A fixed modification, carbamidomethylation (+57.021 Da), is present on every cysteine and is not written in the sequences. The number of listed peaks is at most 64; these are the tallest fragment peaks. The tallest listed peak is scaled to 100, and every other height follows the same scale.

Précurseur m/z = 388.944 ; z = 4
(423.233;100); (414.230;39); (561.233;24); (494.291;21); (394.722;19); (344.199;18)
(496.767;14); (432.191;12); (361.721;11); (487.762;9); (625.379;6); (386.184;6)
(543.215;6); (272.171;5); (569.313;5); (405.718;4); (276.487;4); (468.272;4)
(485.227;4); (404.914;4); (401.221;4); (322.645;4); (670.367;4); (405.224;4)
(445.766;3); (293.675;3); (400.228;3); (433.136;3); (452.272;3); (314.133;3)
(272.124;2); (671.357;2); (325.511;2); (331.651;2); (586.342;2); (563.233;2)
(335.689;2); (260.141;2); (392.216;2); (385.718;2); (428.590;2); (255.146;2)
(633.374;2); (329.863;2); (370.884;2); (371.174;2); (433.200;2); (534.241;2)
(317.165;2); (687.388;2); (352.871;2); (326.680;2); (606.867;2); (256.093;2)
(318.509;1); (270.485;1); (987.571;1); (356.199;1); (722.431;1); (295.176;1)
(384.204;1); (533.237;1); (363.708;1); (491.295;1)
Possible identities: {"KMGDEFGTTTGRPR": "confident"}
Mods: none; Matched intensity: 67%; Bonds covered: 9 of 13; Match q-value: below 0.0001; Protein: Adenylosuccinate synthetase (purA, Q1D936); Position in protein: 298-311; Residues the ladder does not order: K1-M2, T10-R12, P13-R14
Peak identities:
255.146,y(2)-NH3
260.141,b(2)
272.171,y(2)
293.675,y(5)(2+)
317.165,b(3)
335.689,y(6)-NH3(2+)
344.199,y(6)(2+)
385.718,y(7)-H2O(2+)
394.722,y(7)(2+)
414.230,y(8)-H2O(2+)
423.233,y(8)(2+)
432.191,b(4)
433.136,internal-MGDE
468.272,y(4)-NH3
487.762,y(9)-H2O(2+)
496.767,y(9)(2+)
533.237,a(5)
561.233,b(5)
569.313,y(5)-NH3
586.342,y(5)
670.367,y(6)-NH3
687.388,y(6)
Another precursor seems to contribute: AEAAPKPPAPPKPQR, charge 4, m/z 389.47; its peaks: b(3) 272.124, y(3) 400.228, y(5) 625.379, y(6) 722.431, y(9) 987.571

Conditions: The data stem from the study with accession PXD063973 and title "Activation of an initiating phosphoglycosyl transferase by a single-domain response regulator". Sample: Myxococcus xanthus DK 1622. Digestion: trypsin. Instrument: Orbitrap Exploris 480, HCD.